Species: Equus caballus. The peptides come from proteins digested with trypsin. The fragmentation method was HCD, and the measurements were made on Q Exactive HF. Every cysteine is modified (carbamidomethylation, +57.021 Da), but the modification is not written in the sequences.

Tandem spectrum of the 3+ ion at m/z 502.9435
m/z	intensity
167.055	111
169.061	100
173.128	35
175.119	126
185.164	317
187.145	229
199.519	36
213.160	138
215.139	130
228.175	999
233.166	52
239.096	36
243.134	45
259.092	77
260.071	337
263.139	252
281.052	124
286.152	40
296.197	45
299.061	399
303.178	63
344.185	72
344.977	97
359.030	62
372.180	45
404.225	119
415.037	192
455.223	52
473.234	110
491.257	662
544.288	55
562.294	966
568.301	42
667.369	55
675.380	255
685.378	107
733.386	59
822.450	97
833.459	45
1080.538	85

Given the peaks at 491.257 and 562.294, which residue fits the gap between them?
Taking the difference yields 71.037, in agreement with alanine (A), residue mass 71.037.

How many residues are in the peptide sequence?
Length: 13 residues.

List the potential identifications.
LVTLEEFLASTQR (0.99)

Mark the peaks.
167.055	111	?
169.061	100	?
173.128	35	?
175.119	126	y1+
185.164	317	a2+
187.145	229	internal-TL-CO
199.519	36	?
213.160	138	b2+
215.139	130	internal-TL
228.175	999	?
233.166	52	?
239.096	36	?
243.134	45	internal-LE
259.092	77	internal-EE
260.071	337	?
263.139	252	?
281.052	124	?
286.152	40	y2-NH3+
296.197	45	b3-H2O+
299.061	399	?
303.178	63	y2+
344.185	72	internal-TLE
344.977	97	?
359.030	62	?
372.180	45	internal-LEE
404.225	119	y3+
415.037	192	?
455.223	52	?
473.234	110	?
491.257	662	y4+
544.288	55	y5-H2O+
562.294	966	y5+
568.301	42	?
667.369	55	b6-H2O+
675.380	255	y6+
685.378	107	b6+
733.386	59	?
822.450	97	y7+
833.459	45	?
1080.538	85	y9+

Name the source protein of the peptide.
Nucleobindin-1 (NUCB1, A0A3Q2KN19), residues 328 to 340.

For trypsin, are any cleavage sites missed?
None.